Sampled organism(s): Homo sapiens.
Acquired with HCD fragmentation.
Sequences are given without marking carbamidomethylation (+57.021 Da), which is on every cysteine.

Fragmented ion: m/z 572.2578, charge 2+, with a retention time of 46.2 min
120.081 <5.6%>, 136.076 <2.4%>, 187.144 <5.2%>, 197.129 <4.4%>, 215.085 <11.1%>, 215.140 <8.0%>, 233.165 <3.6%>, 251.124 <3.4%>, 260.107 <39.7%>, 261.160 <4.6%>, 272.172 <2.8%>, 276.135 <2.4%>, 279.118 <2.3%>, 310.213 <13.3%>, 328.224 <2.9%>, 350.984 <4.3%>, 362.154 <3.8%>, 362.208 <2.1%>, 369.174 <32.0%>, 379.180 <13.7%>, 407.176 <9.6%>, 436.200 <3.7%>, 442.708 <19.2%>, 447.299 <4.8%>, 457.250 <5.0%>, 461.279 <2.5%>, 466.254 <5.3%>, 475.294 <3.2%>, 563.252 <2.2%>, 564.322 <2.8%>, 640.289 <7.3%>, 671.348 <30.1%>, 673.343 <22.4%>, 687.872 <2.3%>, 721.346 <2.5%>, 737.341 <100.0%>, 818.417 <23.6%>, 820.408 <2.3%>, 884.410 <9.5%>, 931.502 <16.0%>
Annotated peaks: 120.08 [imm. F], 251.12 [MF-CO internal], 260.11 [b3], 279.12 [MF internal], 362.15 [y3-NH3], 369.17 [y7^2], 379.18 [y3], 407.18 [b4], 436.20 [y4], 442.71 [y8^2], 563.25 [precursor-H2O^2], 640.29 [y6], 673.34 [y7-CH4SO], 737.34 [y7], 820.41 [y8-CH4SO], 884.41 [y8]
Peptide call: GAMFPGFGGM[Oxidation]R
Estimated confidence: 0.99
Also possible: none
Molecular formula: C50H74N14O13S2
Theoretical neutral mass: 1142.5001 Da
Bond coverage: 5 of 10
Source protein: Ameloblastin (AMBN, Q9NP70)
Protein positions: 276-286
Protein's organism: Homo sapiens
Order taken from the database: G1-M3, G6-F7, G9-R11